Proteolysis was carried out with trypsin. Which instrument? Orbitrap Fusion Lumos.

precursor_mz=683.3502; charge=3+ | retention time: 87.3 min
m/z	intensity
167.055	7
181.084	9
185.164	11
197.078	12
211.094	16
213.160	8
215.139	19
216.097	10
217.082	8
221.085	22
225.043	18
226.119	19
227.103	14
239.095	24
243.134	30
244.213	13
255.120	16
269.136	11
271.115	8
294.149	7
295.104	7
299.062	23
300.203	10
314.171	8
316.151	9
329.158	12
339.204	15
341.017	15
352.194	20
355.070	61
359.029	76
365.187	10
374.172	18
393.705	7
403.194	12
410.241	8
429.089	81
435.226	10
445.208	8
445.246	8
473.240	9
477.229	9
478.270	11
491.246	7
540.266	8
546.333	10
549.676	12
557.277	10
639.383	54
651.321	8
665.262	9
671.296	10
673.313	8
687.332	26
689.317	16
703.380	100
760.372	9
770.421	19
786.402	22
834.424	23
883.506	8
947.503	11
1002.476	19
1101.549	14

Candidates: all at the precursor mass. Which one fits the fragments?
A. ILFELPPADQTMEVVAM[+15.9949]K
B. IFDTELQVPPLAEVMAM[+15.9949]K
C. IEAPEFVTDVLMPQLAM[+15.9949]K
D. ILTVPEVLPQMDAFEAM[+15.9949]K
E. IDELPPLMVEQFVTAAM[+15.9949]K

IEAPEFVTDVLMPQLAM[+15.9949]K, option C.

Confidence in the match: good, 90%
Explained peaks: a2 (215.139); b2 (243.134); y2 (294.149); b3 (314.171); internal-VTD (316.151); internal-PQL (339.204); y6^2 (352.194); y3 (365.187); internal-PEF (374.172); internal-PQLA (410.241); internal-APEF (445.208); internal-PEFV (473.240); y4 (478.270); b5 (540.266); internal-PQLAM[+15.9949] (557.277); y6-CH4SO (639.383); b6 (687.332); internal-PEFVTD (689.317); y6 (703.380); y7-CH4SO (770.421); b7 (786.402); y7 (834.424); y8-CH4SO (883.506); y8 (947.503); b9 (1002.476); b10 (1101.549)